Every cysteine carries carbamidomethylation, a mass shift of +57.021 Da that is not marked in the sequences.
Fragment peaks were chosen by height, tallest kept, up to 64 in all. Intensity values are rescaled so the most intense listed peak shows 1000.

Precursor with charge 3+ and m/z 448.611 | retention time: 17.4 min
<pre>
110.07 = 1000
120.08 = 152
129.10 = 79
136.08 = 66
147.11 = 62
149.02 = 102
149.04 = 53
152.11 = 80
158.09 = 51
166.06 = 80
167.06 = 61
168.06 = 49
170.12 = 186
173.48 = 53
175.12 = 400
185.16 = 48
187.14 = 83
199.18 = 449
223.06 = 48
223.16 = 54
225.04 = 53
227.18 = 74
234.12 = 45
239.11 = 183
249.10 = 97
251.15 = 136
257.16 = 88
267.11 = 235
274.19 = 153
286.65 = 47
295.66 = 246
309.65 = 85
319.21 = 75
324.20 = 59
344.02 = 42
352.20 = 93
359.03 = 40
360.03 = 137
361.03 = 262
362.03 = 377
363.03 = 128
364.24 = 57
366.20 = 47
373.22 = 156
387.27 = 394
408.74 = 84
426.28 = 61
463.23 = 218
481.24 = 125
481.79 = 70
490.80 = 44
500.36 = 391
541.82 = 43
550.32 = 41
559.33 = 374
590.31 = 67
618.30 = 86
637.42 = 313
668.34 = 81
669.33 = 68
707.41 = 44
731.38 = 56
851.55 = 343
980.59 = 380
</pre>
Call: LIHEK(+86.04)HLLVR 90%
PTMs: hydroxyisobutyrylation on K5; Chemical formula: C62H106N18O15; Intensity explained: 67%; Cleavages seen: 8 of 9; Source protein: MICAL-like protein 1 (Micall1, Q8BGT6); Protein's organism: Mus musculus; Neutral mass: 1342.811 Da; Order not fixed by the main ion series: none
Interpreted peaks: {"110.07": "imm H", "158.09": "y1-NH3", "175.12": "y1", "199.18": "a2", "223.16": "int IH-CO", "227.18": "b2", "239.11": "int HE-CO", "249.10": "int HE-H2O", "251.15": "int IH", "257.16": "y2-NH3", "267.11": "int HE", "274.19": "y2", "319.21": "y5^2", "324.20": "int K(+86.04)H-CO", "352.20": "int K(+86.04)H", "364.24": "b3", "373.22": "y8^3", "387.27": "y3", "426.28": "y6^2", "463.23": "int HEK(+86.04)-H2O", "481.24": "int HEK(+86.04)", "481.79": "y7-H2O^2", "490.80": "y7^2", "500.36": "y4", "550.32": "y8-H2O^2", "559.33": "y8^2", "618.30": "int HEK(+86.04)H", "637.42": "y5", "707.41": "b5", "851.55": "y6", "980.59": "y7"}

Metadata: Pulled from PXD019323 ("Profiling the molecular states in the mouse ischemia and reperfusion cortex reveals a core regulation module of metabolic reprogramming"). The sample analysed here came from Mus musculus. enzyme=trypsin. Mass spectrometer Q Exactive Plus, fragmentation HCD.